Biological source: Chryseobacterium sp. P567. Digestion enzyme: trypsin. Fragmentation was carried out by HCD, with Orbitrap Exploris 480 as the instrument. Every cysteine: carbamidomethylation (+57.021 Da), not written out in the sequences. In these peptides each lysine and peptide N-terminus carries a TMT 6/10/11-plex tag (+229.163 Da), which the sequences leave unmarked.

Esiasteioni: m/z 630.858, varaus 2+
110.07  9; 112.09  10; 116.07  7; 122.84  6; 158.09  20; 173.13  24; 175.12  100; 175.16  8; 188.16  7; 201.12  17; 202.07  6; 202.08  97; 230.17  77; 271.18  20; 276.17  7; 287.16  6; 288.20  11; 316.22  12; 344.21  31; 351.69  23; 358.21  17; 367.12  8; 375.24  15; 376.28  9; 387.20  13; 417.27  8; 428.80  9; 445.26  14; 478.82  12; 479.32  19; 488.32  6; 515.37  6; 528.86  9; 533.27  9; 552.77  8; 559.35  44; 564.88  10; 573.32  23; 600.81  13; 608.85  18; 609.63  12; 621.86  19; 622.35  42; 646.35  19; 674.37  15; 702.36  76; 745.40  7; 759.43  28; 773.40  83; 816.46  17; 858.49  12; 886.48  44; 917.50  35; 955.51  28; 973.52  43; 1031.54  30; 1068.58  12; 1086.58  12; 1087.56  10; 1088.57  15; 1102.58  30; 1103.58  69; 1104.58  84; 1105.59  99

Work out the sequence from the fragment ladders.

The precursor sits at m/z 630.858 with charge 2+, so the neutral mass is 1259.701 Da.

In the y series, reading runs from the C-terminus and begins at water plus a proton (19.018):
y1 175.12: +156.10 = R
y2 288.20: +113.08 = L/I
y3 375.24: +87.04 = S
y4 488.32: +113.08 = L/I
y5 559.35: +71.03 = A
y7 816.46: +257.11 = a gap (could be A + W, or E + Q, in either order)
y8 917.50: +101.04 = T
From the end of the y ladder to the whole peptide (MH+): 343.21 = N with the terminal +229.16

b ions, from the N-terminus, starting at a proton (1.007):
b1 344.21: +343.20 = N with the terminal +229.16
b2 445.26: +101.05 = T
b3 573.32: +128.06 = Q
b4 702.36: +129.04 = E
b5 773.40: +71.04 = A
b6 886.48: +113.08 = L/I
b7 973.52: +87.04 = S
Between the last b ion and the whole peptide (MH+ - H2O): 269.18 = a gap (could be L/I + R, in either order)

matched_peptide = NTQEAISIR; calculated_mass = 1259.704 Da. The steps do not tell L from I, so the letters chosen there are not shown by the ladders.

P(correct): 99%
Annotated peaks: 175.12 is y1, 288.20 is y2, 375.24 is y3, 488.32 is y4, 559.35 is y5, 816.46 is y7, 917.50 is y8, 344.21 is b1, 445.26 is b2, 573.32 is b3, 702.36 is b4, 773.40 is b5, 886.48 is b6, 973.52 is b7, 158.09 is y1-NH3, 271.18 is y2-NH3, 358.21 is y3-NH3, 955.51 is b7-H2O, 1068.58 is b8-H2O, 316.22 is a1, 417.27 is a2, 674.37 is a4, 745.40 is a5, 858.49 is a6, 621.86 is p-H2O^2+, 622.35 is p-NH3^2+, 173.13 is int. IS-CO, 201.12 is int. IS, 112.09 is imm. R-NH3, 230.17 is tag ion